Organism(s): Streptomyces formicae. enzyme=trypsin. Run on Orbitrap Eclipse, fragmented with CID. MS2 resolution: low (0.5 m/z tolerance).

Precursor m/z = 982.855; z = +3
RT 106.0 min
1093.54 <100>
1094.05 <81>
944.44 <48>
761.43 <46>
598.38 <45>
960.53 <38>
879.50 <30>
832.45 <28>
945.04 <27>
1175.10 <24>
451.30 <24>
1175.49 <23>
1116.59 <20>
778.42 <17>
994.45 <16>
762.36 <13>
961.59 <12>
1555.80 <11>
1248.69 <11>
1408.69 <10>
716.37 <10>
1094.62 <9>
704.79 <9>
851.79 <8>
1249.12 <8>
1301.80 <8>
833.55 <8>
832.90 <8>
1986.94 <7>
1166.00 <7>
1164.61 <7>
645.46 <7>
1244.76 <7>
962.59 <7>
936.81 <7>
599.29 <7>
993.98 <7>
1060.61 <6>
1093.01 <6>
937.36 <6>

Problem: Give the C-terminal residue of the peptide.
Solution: Lysine, symbol K.

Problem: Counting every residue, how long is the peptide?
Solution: Residues: 20.

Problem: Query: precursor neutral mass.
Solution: 2945.543 Da, found by subtracting 1.00728 from the m/z and multiplying the difference by 3.

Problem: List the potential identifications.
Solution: (+304.21)-QLVAYVGEDEFFQGVQAYFK(+304.21)
How sure: very high

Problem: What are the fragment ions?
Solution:
* 451.30 = y1+
* 598.38 = y2+
* 599.29 = y2+ isotope
* 645.46 = b3+
* 704.79 = b10++
* 716.37 = b4+
* 761.43 = y3+
* 762.36 = y3+ isotope
* 778.42 = b11++
* 832.45 = y4+
* 851.79 = b12++
* 879.50 = b5+
* 944.44 = b14++
* 960.53 = y5+
* 994.45 = b15++
* 1093.54 = b17++
* 1116.59 = y7+
* 1164.61 = b8+
* 1166.00 = b18-H2O++
* 1175.10 = b18++
* 1244.76 = y8+
* 1248.69 = b19++ or y19-H2O++
* 1408.69 = b10+
* 1555.80 = b11+
* 1986.94 = b15+

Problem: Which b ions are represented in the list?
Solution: b3, b4, b5, b8, b10, b11, b12, b14, b15, b17 and b18.

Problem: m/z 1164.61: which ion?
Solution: The ion b8+ accounts for m/z 1164.61: the first 8 residues (QLVAYVGE), charge 1+.

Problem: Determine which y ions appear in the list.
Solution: y1, y2, y3, y4, y5, y7 and y8.

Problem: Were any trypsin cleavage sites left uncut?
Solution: No missed sites.